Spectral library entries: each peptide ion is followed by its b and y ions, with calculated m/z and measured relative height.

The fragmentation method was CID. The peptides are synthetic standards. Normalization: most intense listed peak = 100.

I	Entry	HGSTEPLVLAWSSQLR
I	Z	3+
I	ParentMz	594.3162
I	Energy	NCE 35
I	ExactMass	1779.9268
Ion m/z	rel. int.	annotation
175.119	4	y1
192.087	1	b4(2+)
195.088	1	b2
252.150	1	y4(2+)
256.609	1	b5(2+)
282.120	1	b3
288.203	27	y2
305.135	1	b6(2+)
361.677	3	b7(2+)
383.167	1	b4
388.706	5	y6(2+)
411.211	18	b8(2+)
416.262	17	y3
424.225	5	y7(2+)
467.753	58	b9(2+)
480.767	9	y8(2+)
503.272	100	b10(2+)
503.294	100	y4
512.210	5	b5
530.301	9	y9(2+)
586.843	4	y10(2+)
590.326	9	y5
596.311	1	b11(2+)
609.263	1	b6
635.369	1	y11(2+)
639.828	56	b12(2+)
683.344	6	b13(2+)
699.891	3	y12(2+)
722.347	9	b7
750.414	1	y13(2+)
776.405	51	y6
793.930	2	y14(2+)
803.915	40	b15(2+)
821.415	28	b8
822.441	9	y15(2+)
847.442	15	y7
934.499	10	b9
960.526	8	y8
1005.536	19	b10
1059.595	1	y9
1191.616	1	b11
1278.648	1	b12
1365.680	1	b13

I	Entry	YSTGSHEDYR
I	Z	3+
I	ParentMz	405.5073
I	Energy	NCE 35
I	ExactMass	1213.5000
Ion m/z	rel. int.	annotation
169.595	1	y2(2+)
175.119	1	y1
227.108	1	y3(2+)
251.103	15	b2
291.630	1	y4(2+)
338.182	28	y2
360.159	1	y5(2+)
381.656	1	b7(2+)
432.186	13	y7(2+)
453.209	1	y3
482.710	100	y8(2+)
496.204	1	b5
520.701	1	b9(2+)
526.226	37	y9(2+)
582.252	2	y4
633.263	1	b6
719.311	1	y5
762.305	1	b7
806.343	1	y6
863.364	1	y7
877.332	1	b8

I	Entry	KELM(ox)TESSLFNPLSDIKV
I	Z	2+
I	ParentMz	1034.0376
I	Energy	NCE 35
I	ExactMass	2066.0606
Ion m/z	rel. int.	annotation
359.265	22	y3
371.229	7	b3
474.292	12	y4
518.255	7	b9(2+)
518.264	7	b4
561.324	18	y5
573.332	5	y10(2+)
619.312	18	b5
648.811	9	b11(2+)
660.364	11	y12(2+)
674.408	19	y6
697.337	15	b12(2+)
748.355	27	b6
753.879	23	b13(2+)
771.461	100	y7
775.409	21	y14(2+)
797.395	11	b14(2+)
835.387	23	b7
848.927	11	y15(2+)
854.909	24	b15(2+)
885.504	75	y8
905.469	21	y16(2+)
911.451	20	b16(2+)
922.419	32	b8
975.498	49	b17(2+)
1035.503	6	b9
1145.656	33	y10
1182.571	62	b10
1232.688	50	y11
1296.614	100	b11
1319.721	60	y12
1393.667	3	b12
1448.763	17	y13
1506.751	21	b13
1549.811	23	y14
1593.783	14	b14
1696.846	10	y15
1708.810	59	b15
1809.930	8	y16
1821.894	34	b16
1938.973	2	y17
1949.989	1	b17

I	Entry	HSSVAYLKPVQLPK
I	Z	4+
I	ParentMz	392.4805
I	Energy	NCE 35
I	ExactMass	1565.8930
Ion m/z	rel. int.	annotation
147.113	1	y1
179.128	1	y3(2+)
206.103	2	b4(2+)
225.098	4	b2
241.622	26	b5(2+)
243.158	3	y4(2+)
244.166	33	y2
292.692	1	y5(2+)
296.164	1	b8(3+)
308.208	4	y8(3+)
312.130	2	b3
323.153	8	b6(2+)
328.515	1	b9(3+)
341.218	1	y6(2+)
357.250	20	y3
361.538	2	b10(3+)
362.562	61	y9(3+)
379.695	8	b7(2+)
386.241	1	y10(3+)
404.224	21	b11(3+)
405.266	17	y7(2+)
411.199	48	b4
419.264	1	y11(3+)
443.743	1	b8(2+)
448.275	1	y12(3+)
461.808	50	y8(2+)
474.270	5	b13(3+)
477.285	1	y13(3+)
482.236	32	b5
485.308	3	y4
492.269	1	b9(2+)
541.803	10	b10(2+)
543.340	100	y9(2+)
578.858	18	y10(2+)
584.377	1	y5
605.833	8	b11(2+)
628.392	1	y11(2+)
645.299	4	b6
662.375	1	b12(2+)
681.429	3	y6
715.424	1	y13(2+)
758.383	1	b7
809.524	1	y7
886.478	1	b8

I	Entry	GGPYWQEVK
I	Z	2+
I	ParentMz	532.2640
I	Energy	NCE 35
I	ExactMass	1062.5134
Ion m/z	rel. int.	annotation
212.103	2	b3
246.181	4	y2
252.145	1	y4(2+)
345.184	1	y5(2+)
375.166	9	b4
375.224	9	y3
475.243	100	y7(2+)
503.282	14	y4
561.246	10	b5
689.304	24	b6
689.362	24	y5
818.347	4	b7
852.425	5	y6
917.415	13	b8
949.478	2	y7

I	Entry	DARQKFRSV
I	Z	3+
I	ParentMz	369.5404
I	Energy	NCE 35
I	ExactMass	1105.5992
Ion m/z	rel. int.	annotation
118.086	1	y1
172.090	1	b3(2+)
181.113	1	y3(2+)
187.071	9	b2
205.118	5	y2
236.119	1	b4(2+)
254.648	17	y4(2+)
300.167	5	b5(2+)
318.695	9	y5(2+)
343.172	20	b3
361.219	21	y3
373.701	3	b6(2+)
382.724	2	y6(2+)
451.751	5	b7(2+)
460.775	29	y7(2+)
471.231	17	b4
495.267	17	b8(2+)
496.293	24	y8(2+)
508.288	100	y4
599.326	9	b5
636.383	4	y5
746.394	1	b6
764.441	1	y6